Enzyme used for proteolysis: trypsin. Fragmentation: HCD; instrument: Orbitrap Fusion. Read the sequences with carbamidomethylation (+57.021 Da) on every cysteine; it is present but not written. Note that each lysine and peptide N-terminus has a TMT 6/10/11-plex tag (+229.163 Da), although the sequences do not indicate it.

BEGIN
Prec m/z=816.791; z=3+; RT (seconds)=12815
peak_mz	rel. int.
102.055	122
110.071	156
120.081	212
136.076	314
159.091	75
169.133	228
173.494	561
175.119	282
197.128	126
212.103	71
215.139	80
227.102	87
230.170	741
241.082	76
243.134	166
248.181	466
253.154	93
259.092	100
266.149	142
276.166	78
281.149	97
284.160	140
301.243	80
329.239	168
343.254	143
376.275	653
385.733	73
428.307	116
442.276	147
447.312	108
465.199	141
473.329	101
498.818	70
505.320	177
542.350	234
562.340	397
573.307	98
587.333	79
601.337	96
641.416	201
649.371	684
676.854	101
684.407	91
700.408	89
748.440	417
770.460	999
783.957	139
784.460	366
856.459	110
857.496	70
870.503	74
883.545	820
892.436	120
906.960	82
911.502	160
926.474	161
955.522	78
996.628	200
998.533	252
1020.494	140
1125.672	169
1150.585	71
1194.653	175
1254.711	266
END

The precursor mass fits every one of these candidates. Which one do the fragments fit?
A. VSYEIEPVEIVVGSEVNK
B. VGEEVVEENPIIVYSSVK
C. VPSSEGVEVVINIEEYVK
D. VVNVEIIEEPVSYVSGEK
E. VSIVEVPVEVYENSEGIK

Choice D, VVNVEIIEEPVSYVSGEK.

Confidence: almost certain
Fragment ions:
376.275 → y1 +K
505.320 → y2 +E
562.340 → y3 +G
649.371 → y4 +S
748.440 → y5 +V
911.502 → y6 +Y
998.533 → y7 +S
1194.653 → y9 +PV
329.239 → b1 +V
428.307 → b2 +V
542.350 → b3 +N
641.416 → b4 +V
770.460 → b5 +E
883.545 → b6 +I
996.628 → b7 +I
1125.672 → b8 +E
1254.711 → b9 +E
301.243 → a1
169.133 → internal PV-CO
197.128 → internal PV
215.139 → internal EI-CO
227.102 → internal EP
241.082 → internal EE-H2O
243.134 → internal EI
259.092 → internal EE
266.149 → internal PVS-H2O
284.160 → internal PVS
102.055 → Imm-E
136.076 → Imm-Y
230.170 → cleaved tag